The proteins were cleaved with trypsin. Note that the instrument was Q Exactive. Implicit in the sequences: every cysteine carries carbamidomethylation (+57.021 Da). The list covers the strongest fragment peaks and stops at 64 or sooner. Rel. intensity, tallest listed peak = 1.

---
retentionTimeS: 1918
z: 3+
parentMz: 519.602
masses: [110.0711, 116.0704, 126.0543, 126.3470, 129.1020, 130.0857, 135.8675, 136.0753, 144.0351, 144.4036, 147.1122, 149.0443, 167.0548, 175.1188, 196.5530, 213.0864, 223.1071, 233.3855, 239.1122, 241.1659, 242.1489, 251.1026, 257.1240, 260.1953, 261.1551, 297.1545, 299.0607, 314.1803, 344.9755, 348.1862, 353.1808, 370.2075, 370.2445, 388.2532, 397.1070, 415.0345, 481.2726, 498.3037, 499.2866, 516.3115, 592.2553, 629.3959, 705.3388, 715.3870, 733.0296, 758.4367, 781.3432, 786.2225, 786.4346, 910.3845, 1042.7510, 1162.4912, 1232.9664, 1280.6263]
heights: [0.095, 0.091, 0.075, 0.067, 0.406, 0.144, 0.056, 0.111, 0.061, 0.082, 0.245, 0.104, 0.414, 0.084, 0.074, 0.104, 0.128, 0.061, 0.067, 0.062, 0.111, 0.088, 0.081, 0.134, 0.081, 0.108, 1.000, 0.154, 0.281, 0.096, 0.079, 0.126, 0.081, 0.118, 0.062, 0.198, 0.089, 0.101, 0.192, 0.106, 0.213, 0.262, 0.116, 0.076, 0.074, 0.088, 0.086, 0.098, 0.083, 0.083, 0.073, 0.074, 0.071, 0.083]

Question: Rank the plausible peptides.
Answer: KANPDDGTELQQLK
How sure: high, 99%

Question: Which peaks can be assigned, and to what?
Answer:
ion	m/z
y1-H2O	129.10
y1-NH3	130.09
y1	147.11
y2	260.20
b3-NH3	297.15
b3	314.18
int(LQQ)	370.21
y3-H2O	370.24
y3	388.25
y4-H2O	498.30
y4-NH3	499.29
y4	516.31
y5	629.40
y6	758.44
b8-H2O	781.34
b9-H2O	910.38

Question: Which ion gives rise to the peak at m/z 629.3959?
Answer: m/z 629.3959 is labelled y5, which refers to the last 5 residues (LQQLK), charge 1+.

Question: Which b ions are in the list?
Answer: b3.

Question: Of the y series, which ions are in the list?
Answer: y1, y2, y3, y4, y5 and y6.